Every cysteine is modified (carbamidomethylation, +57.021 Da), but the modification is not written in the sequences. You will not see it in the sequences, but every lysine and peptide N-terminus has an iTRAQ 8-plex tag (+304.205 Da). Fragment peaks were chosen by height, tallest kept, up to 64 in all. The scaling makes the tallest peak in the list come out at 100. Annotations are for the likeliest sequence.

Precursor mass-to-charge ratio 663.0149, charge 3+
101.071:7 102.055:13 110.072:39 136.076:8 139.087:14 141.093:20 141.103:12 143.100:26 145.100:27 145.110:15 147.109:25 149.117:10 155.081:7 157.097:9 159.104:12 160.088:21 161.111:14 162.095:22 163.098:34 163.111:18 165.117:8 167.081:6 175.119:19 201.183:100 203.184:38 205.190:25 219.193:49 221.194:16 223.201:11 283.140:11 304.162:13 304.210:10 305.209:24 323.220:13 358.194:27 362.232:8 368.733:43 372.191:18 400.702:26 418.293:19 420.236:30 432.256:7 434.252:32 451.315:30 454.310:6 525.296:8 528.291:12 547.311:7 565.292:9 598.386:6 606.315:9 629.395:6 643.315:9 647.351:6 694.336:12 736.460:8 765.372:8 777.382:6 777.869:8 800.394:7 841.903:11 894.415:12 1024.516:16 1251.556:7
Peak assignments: y1 +K (451.315); y2^2 +R (304.210); y3 +E (736.460); y3^2 (368.733); y6^2 +LED (547.311); y8^2 +AE (647.351); y10^2 +ME (777.382); b1 +E (434.252); b2 +M (565.292); b3 +E (694.336); b4 +A (765.372); b5 +E (894.415); b8 +LED (1251.556); Imm-E (102.055); whole tag (305.209)
Interpretation: EMEAELEDERK (99%)
Molecular formula: C69[13C]14H139N21[15N]2O30S
Theoretical neutral mass: 1986.0189 Da
Taxon: Homo sapiens
Precursor neutral mass: 1986.023 Da

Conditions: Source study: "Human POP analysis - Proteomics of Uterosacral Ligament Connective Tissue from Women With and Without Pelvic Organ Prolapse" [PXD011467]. The sample was prepared from Homo sapiens. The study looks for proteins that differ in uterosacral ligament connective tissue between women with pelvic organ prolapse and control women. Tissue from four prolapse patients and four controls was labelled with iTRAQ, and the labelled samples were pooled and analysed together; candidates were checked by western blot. Sample conditions: material: uterosacral ligament connective tissue. The protein sample was treated with trypsin for digestion. MS/MS acquired on Q Exactive.